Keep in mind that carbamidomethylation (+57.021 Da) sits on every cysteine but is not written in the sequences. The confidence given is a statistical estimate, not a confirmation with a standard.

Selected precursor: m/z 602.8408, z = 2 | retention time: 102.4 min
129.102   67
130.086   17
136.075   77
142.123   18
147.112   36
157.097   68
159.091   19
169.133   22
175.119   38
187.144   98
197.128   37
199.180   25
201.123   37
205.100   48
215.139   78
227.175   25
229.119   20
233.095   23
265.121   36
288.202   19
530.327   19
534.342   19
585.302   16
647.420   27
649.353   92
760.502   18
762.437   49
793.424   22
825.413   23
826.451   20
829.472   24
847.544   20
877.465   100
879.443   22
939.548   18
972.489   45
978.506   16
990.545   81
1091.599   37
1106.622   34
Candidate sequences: {"LTIDLPYLEK": "99%"}
PTMs: none
Chemical formula: C57H93N11O17
Calculated mass: 1203.6751 Da
Share of listed intensity explained: 55%
Source protein: HAUS augmin-like complex subunit 6 isoform X2 (Haus6, A0A9J7JEU7)
Residues the ladder does not order: P6-E9
Peak identities: y1-H2O (129.102); y1-NH3 (130.086); imm Y (136.075); y1 (147.112); a2 (187.144); b2-H2O (197.128); ID-CO internal (201.123); b2 (215.139); ID internal (229.119); y5 (649.353); y6 (762.437); y7 (877.465); y8 (990.545); y9 (1091.599)

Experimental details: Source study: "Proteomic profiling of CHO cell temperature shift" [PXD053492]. Material from Cricetulus griseus was analysed. The sample: strain: CHO-K1 (monoclonal antibody producing); material: cells; medium: SFM-II; treatment: 37 °C (no shift). Cleaved with trypsin. Data were collected with HCD fragmentation on Orbitrap Eclipse.